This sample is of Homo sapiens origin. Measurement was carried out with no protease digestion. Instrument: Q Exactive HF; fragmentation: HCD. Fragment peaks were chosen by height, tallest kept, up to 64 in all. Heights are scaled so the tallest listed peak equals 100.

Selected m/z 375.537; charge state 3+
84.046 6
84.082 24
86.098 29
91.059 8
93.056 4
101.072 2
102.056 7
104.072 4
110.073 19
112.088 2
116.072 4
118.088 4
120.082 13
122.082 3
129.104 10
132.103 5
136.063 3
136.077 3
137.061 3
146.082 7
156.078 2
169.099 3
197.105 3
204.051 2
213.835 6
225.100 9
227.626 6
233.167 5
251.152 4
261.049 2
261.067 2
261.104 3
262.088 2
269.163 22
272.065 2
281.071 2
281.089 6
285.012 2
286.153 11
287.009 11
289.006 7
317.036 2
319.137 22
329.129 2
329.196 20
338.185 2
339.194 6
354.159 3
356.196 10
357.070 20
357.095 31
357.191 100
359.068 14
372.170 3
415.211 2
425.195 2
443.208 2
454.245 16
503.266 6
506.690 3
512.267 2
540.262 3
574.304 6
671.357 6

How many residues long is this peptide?
A total of 10 residues.

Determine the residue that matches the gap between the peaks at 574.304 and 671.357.
The gap comes to 97.053. The residue that fits is proline (P), residue mass 97.053.

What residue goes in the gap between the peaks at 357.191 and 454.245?
A gap of 97.054 fits proline (P), residue mass 97.053.

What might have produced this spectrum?
1. REAPPAFSHL (almost certain, 99%)

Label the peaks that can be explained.
- 357.191: b3
- 86.098: imm L/I
- 269.163: y2
- 329.196: a3
- 110.073: imm H
- 454.245: b4
- 120.082: imm F
- 286.153: b2
- 356.196: y3
- 225.100: SH internal
- 102.056: imm E
- 574.304: y5
- 503.266: y4
- 227.626: b4++
- 84.046: imm E-H2O
- 671.357: y6
- 132.103: y1
- 251.152: y2-H2O
- 197.105: SH-CO internal
- 372.170: FSH internal
- 354.159: FSH-H2O internal
- 169.099: AP internal
- 540.262: PAFSH internal
- 338.185: y3-H2O
- 112.088: imm R-NH3
- 443.208: AFSH internal

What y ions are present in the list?
y1, y2, y3, y4, y5 and y6.

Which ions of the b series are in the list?
b2, b3 and b4.